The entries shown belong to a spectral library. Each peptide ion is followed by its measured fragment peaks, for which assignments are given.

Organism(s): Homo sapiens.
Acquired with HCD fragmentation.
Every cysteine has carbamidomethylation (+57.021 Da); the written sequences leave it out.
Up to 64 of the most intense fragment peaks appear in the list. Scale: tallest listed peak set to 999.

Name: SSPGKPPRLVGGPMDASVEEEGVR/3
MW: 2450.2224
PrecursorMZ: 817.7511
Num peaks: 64
110.072 16
127.087 12 PG-CO internal
129.066 13
129.103 123
136.076 13
147.077 18 a2
147.113 11
155.082 37 PG internal
175.119 19 y1
186.124 60 GK internal
209.552 56
209.564 34
257.161 31 y2-NH3
258.145 67 ASV internal
275.172 65
283.177 306 PGK internal
303.894 12
318.729 17
331.209 33 y3
385.152 27
388.256 39
402.177 61
430.172 131
444.231 32
460.251 13 y4
480.293 11
498.236 18
515.263 30
528.822 13
543.256 300
589.292 12 y5
594.340 18
642.284 11
651.853 43
654.289 42
659.800 16 y12++
666.006 10
687.373 27
718.339 63 y6
730.888 34
738.887 17 b15++
754.060 13
759.726 257 y22+++
788.737 37 y23+++
799.411 18
800.397 107
802.076 12
805.746 31
811.747 47 parent-H2O+++
900.946 13 y17++
904.435 86 y8
949.475 48 y18++
975.471 95 y9
988.997 43 y19-H2O++
998.002 999 y19++
1020.526 52
1062.050 51 y20++
1090.554 117 y21++
1139.087 107 y22++
1159.603 11
1221.541 33 y11
1432.647 17 y14
1647.502 11
2259.619 17
Match confidence: very strong

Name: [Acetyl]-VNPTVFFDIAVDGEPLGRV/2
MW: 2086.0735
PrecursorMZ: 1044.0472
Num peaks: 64
114.092 37 a1
120.081 36 immonium F
142.087 100 b1
171.113 69 AV internal
181.097 209 PT-H2O internal
199.108 92 PT internal
210.093 138
211.144 20 PL internal
212.104 60 NP internal
256.130 273 b2
270.183 25
274.186 20 y2
278.113 25
280.166 205 PTV-H2O internal
295.141 317 NPT-H2O internal
298.177 80 PTV internal
313.151 22 NPT internal
331.209 130 y3
353.183 35 b3
376.197 26
394.209 31
408.224 27
410.173 24 FFD internal
410.203 27
412.220 23 NPTV internal
417.249 35
419.193 99
436.220 999 b4-H2O
442.278 82
445.245 69 PTVF internal
450.203 19
454.230 179 b4
507.295 60
518.260 29
524.319 88 y5-NH3
535.288 884 b5-H2O
541.346 719 y5
553.298 249 b5
559.291 37
592.311 21 PTVFF internal
628.346 25
670.389 64 y6
689.329 19
700.367 154 b6
707.340 168 PTVFFD internal
727.410 739 y7
820.426 26
821.382 31
842.435 430 y8
941.505 374 y9
1012.541 551 y10
1125.628 326 y11
1179.952 21
1240.657 330 y12
1328.723 27
1387.725 442 y13
1436.732 27
1516.769 30 y14-H2O
1534.792 980 y14
1633.858 118 y15
1734.922 27 y16
1735.904 22
1831.954 27 y17
1832.987 22
Match confidence: very strong